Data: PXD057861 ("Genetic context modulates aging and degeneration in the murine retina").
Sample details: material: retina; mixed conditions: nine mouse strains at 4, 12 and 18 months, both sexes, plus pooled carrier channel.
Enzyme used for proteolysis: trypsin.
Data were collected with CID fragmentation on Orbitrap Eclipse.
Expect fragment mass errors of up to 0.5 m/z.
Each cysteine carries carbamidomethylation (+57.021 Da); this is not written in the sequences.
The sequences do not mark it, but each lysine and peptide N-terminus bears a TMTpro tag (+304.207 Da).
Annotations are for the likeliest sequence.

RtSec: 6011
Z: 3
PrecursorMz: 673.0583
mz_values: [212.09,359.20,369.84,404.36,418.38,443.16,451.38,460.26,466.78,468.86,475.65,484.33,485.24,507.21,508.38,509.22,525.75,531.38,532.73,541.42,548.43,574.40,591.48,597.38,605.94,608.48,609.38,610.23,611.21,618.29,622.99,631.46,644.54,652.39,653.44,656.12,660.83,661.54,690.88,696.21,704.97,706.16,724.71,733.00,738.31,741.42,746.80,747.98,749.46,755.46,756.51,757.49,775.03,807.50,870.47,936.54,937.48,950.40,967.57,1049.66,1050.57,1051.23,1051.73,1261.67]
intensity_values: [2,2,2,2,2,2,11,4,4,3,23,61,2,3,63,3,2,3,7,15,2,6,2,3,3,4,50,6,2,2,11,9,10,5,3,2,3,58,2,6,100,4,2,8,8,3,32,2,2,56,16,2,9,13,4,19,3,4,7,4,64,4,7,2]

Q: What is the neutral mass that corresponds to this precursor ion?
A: By the relation M = (m/z − 1.00728) × 3, M is 2016.153 Da.

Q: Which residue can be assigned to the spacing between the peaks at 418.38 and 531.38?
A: A residue mass of 113.08, that of leucine or isoleucine (L/I), matches the observed gap of 113.00.

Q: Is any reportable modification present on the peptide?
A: No, none to report.

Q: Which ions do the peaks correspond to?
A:
  418.38 b1
  451.38 y1
  475.65 y6-H2O++ or y6-NH3++
  484.33 y6++
  508.38 y2
  509.22 y2 isotope
  531.38 b2
  541.42 y7++
  574.40 b7++
  591.48 y3-H2O
  605.94 y8++
  609.38 y3
  610.23 y3 isotope
  631.46 b8++
  644.54 b3
  704.97 b9++
  755.46 b10++
  756.51 y4
  757.49 y4 isotope
  775.03 b11-H2O++
  807.50 b4
  870.47 y5
  936.54 b5
  937.48 b5 isotope
  967.57 y6
  1050.57 b6
  1261.67 b8

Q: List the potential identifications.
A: IILYENPNFTGK
ID confidence: confident, 99%